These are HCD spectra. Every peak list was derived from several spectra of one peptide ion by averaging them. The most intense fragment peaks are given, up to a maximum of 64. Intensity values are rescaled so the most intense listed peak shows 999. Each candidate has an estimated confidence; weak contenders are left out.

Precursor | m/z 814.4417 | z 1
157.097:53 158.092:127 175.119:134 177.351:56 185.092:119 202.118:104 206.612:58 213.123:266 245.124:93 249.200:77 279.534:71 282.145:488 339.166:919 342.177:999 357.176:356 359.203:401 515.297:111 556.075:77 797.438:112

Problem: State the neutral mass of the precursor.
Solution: That works out to 813.434 Da: (m/z − 1.00728) × 1.

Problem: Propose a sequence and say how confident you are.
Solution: L(+27.99)ASGVPSR
Estimated probability: 0.99

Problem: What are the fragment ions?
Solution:
b4-H2O	339.166
y3	359.203
b4	357.176
b2	213.123
y1	175.119
int. PS	185.092
y5	515.297
int. GV	157.097